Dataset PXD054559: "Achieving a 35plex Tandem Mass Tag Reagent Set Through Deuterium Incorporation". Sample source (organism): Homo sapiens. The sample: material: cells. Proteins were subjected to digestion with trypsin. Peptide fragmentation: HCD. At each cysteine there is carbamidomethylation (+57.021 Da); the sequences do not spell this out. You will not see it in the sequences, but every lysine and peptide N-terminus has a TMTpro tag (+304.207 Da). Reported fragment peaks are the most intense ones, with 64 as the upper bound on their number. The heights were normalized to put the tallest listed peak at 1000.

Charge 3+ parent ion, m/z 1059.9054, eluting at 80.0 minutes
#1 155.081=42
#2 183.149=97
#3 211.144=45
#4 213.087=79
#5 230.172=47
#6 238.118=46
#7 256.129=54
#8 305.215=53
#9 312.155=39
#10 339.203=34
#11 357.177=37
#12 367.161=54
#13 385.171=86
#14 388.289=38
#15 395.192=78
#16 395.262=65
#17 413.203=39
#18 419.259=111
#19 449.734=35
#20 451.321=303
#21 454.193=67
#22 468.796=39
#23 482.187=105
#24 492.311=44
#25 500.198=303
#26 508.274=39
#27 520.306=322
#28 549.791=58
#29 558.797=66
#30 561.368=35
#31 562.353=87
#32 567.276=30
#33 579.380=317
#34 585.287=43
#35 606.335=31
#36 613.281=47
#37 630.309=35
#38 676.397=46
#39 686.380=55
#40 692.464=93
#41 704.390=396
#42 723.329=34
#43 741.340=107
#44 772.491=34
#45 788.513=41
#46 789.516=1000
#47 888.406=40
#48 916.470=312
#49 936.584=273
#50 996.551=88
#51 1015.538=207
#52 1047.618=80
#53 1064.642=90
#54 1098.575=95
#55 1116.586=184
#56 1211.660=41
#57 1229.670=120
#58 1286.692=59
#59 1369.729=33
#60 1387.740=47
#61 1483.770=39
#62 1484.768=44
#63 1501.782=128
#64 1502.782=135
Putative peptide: NTPSPDVTLGTNPGTEDIQFPIQK
Confidence: 99%
PTMs: only the fixed ones; Molecular formula: C128[13C]14H227N31[15N]4O46; Precursor mass error: +2.9 ppm; Backbone bonds with an ion: 16 of 23; Protein: SURP and G-patch domain-containing protein 2 (SUGP2, Q8IX01); Organism: Homo sapiens; Order not shown by the fragments: P3-S4, P5-D6, P13-I18
Peaks accounted for: [(451.32, "y1"), (579.38, "y2"), (692.46, "y3"), (789.52, "y4"), (395.26, "y4++"), (936.58, "y5"), (468.80, "y5++"), (1064.64, "y6"), (419.26, "b1"), (520.31, "b2"), (704.39, "b4"), (916.47, "b6"), (1015.54, "b7"), (1116.59, "b8"), (1229.67, "b9"), (1286.69, "b10"), (1387.74, "b11"), (1501.78, "b12"), (561.37, "y2-H2O"), (562.35, "y2-NH3"), (772.49, "y4-NH3"), (1047.62, "y6-NH3"), (686.38, "b4-H2O"), (1098.58, "b8-H2O"), (1211.66, "b9-H2O"), (1369.73, "b11-H2O"), (1483.77, "b12-H2O"), (1484.77, "b12-NH3"), (492.31, "a2"), (676.40, "a4"), (155.08, "PG internal"), (183.15, "PI-CO internal"), (211.14, "PI internal"), (213.09, "PD internal"), (238.12, "PGT-H2O internal"), (256.13, "PGT internal"), (312.16, "PDV internal"), (339.20, "PIQ internal"), (357.18, "DIQ internal"), (385.17, "PGTE internal"), (413.20, "PDVT internal"), (500.20, "PGTED internal"), (613.28, "PGTEDI internal"), (305.22, "whole tag"), (1502.78, "b12 M+1")]